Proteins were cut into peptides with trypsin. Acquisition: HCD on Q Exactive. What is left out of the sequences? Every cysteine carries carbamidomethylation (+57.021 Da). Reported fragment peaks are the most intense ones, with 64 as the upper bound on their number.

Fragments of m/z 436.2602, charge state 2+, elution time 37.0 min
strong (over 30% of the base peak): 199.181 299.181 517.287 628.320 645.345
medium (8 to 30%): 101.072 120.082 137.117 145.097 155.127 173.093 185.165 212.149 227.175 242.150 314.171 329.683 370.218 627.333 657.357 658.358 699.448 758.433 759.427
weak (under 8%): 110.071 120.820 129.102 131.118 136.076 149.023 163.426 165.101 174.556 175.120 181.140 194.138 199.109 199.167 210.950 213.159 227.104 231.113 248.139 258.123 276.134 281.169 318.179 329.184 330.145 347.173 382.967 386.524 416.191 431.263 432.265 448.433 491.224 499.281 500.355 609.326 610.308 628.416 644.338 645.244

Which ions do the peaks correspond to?
101.072 (imm(Q)) | 120.082 (imm(F)) | 137.117 (y1-H2O) | 155.127 (y1) | 194.138 (y2-H2O) | 199.181 (a2) | 212.149 (y2) | 227.175 (b2) | 242.150 (int IQ) | 248.139 (int QF-CO) | 276.134 (int QF) | 281.169 (y3-H2O) | 299.181 (y3) | 314.171 (y6-H2O++) | 347.173 (int QFA) | 370.218 (y4) | 499.281 (y5-H2O) | 517.287 (y5) | 627.333 (y6-H2O) | 628.320 (y6-NH3) | 645.345 (y6) | 758.433 (y7)

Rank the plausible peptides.
IIQFASGK[Label:13C(6)15N(2)]
Posterior probability: 0.99
Could also be: none

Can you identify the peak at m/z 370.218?
The ion at m/z 370.218 is y4, corresponding to the last 4 residues (ASGK), charge 1+.